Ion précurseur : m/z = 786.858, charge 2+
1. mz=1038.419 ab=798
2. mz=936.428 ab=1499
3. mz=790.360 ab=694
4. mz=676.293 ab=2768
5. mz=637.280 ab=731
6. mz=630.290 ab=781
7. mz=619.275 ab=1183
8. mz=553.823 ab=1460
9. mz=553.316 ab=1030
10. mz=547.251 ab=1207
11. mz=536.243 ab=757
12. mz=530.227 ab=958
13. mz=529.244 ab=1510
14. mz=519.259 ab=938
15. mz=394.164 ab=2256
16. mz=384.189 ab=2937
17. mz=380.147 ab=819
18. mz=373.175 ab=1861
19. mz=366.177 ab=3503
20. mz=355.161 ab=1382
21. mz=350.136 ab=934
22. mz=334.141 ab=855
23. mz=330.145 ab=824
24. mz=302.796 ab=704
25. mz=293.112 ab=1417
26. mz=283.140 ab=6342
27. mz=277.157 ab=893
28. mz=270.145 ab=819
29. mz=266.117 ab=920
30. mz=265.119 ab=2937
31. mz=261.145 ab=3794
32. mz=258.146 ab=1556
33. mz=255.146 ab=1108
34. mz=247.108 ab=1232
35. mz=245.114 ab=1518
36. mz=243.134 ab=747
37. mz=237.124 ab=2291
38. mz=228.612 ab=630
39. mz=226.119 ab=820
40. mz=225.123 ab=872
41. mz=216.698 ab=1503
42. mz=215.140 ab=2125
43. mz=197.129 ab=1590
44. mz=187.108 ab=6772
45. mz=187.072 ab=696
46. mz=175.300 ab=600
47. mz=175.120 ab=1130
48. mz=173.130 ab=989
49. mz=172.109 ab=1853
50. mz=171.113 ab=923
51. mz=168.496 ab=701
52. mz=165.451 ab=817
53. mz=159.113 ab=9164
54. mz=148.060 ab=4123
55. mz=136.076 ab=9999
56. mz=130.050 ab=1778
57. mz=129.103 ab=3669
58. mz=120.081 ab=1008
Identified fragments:
148.060  y1
261.145  y2
936.428  y8
187.108  b2
258.146  b3
373.175  b4
536.243  b5
637.280  b6
130.050  y1-H2O
243.134  y2-H2O
355.161  b4-H2O
619.275  b6-H2O
159.113  a2
171.113  internal VA
187.072  internal AD
237.124  internal YT-CO
247.108  internal YT-H2O
265.119  internal YT
283.140  internal PGQ
293.112  internal YE
350.136  internal ADY
380.147  internal DYT
384.189  internal TPGQ
394.164  internal TYE
547.251  internal PGQTY
676.293  internal PGQTYE
136.076  immonium Y
First choice: SVADYTPGQTYELE
Confidence in the match: high
Chemical formula: C69H101N15O27
Monoisotopic mass: 1571.6991 Da
Bonds covered: 7 of 13
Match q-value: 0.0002
Residues whose order the peaks leave open: S1-V2, P7-E12

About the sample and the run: Sample details: material: conidial surface peptides (trypsin shaving); medium: potato dextrose agar. Proteolysis was carried out with trypsin. Instrument for these spectra: Q Exactive HF.